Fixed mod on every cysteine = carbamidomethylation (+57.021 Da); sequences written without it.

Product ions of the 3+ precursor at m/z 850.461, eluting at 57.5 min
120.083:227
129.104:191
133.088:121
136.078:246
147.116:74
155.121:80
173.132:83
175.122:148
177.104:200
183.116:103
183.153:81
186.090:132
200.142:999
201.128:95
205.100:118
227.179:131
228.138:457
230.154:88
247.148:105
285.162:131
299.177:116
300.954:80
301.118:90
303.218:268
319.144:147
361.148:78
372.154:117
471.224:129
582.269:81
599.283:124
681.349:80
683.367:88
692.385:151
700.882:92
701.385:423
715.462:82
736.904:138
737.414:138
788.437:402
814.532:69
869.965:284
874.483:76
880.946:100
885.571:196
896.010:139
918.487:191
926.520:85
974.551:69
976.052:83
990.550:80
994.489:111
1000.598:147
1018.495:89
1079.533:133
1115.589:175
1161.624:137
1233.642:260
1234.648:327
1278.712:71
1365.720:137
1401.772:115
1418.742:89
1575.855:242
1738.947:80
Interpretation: NIADNAVIYPISYDN[+0.9840]AVLALDKR (prob. 90%)
Mods: deamidation on N15
Theoretical neutral mass: 2548.3173 Da
Intensity explained: 48%
Bond coverage: 14 of 22
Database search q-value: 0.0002
Neutral mass: 2548.361 Da
Residues whose order the peaks leave open: N1-I2, D4-A6, P10-I11, Y13-D14, L18-D21
Peaks accounted for: {"136.078": "immonium Y", "175.122": "y1", "200.142": "a2", "228.138": "b2", "285.162": "int NAV", "299.177": "b3", "301.118": "int ADN", "303.218": "y2", "372.154": "int ADNA", "582.269": "b6-NH3", "599.283": "b6", "683.367": "y12^2", "715.462": "y6", "788.437": "y14^2", "814.532": "y7", "869.965": "y15^2", "885.571": "y8", "926.520": "y16^2", "976.052": "y17^2", "1000.598": "y9", "1161.624": "y21^2", "1278.712": "y11", "1365.720": "y12", "1575.855": "y14", "1738.947": "y15"}

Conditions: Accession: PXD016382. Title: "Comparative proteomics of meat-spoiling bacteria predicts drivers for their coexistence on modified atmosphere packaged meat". Digestion was done with trypsin. Recorded with HCD fragmentation (instrument: Q Exactive HF-X).